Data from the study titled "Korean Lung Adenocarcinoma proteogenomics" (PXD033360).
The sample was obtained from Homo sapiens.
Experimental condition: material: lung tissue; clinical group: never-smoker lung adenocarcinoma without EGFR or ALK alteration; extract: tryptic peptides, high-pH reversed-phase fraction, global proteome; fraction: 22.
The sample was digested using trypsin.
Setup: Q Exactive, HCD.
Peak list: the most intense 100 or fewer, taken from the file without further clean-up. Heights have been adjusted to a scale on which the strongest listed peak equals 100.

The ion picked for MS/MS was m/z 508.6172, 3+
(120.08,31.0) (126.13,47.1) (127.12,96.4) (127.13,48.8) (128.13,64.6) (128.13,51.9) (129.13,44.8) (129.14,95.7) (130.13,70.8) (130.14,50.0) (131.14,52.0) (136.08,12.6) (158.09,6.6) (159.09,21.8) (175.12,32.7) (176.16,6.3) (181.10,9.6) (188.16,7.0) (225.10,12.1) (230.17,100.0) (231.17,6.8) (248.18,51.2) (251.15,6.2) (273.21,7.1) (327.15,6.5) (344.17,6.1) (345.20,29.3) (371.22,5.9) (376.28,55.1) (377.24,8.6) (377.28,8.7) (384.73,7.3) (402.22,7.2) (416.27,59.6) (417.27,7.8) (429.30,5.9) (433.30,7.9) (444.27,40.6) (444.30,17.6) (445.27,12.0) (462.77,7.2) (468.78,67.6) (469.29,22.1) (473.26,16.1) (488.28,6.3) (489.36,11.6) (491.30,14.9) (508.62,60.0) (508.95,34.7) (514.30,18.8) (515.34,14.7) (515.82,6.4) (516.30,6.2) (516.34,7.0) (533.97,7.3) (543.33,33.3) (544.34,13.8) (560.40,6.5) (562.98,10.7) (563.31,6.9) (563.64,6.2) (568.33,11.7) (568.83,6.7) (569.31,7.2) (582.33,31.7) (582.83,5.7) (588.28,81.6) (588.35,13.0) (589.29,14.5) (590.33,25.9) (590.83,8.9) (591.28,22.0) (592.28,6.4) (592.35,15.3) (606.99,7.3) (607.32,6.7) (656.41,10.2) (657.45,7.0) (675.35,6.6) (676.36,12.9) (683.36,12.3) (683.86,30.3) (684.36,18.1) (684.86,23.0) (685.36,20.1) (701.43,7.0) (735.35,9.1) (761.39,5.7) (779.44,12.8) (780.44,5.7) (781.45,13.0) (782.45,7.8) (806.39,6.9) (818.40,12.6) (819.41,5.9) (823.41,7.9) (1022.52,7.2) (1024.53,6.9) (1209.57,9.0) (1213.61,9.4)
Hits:
1. [TMT6plex]-DGADFAK[TMT6plex]WR 99%
Mods: a TMT 6/10/11-plex tag on the N-terminus and a TMT 6/10/11-plex tag on K7; Molecular formula: C64[13C]8H108N16[15N]2O18; Monoisotopic mass: 1522.8298 Da; Matched intensity: 59%; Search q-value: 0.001; Measured neutral mass: 1522.830 Da; Order not shown by the fragments: none
Identified fragments: y1+ at 175.12 | y5++ at 468.78 | y8++ at 590.33 | b1+ at 345.20 | b2+ at 402.22 | b3+ at 473.26 | b4+ at 588.28 | b5+ at 735.35 | b6+ at 806.39 | b7++ at 582.33 | y1-NH3+ at 158.09 | y2-NH3+ at 344.17 | y3-NH3+ at 701.43 | parent+++ at 508.62 | F immonium at 120.08 | W immonium at 159.09 | tag ion at 230.17 | reporter ion at 126.13 | reporter ion at 127.12 | reporter ion at 127.13 | reporter ion at 128.13 | reporter ion at 128.13 | reporter ion at 129.13 | reporter ion at 129.14 | reporter ion at 130.13 | reporter ion at 130.14 | reporter ion at 131.14 | tag ion M+1 at 231.17 | y5++ M+1 at 469.29 | parent+++ M+1 at 508.95 | b7++ M+1 at 582.83 | b4+ M+1 at 589.29 | y8++ M+1 at 590.83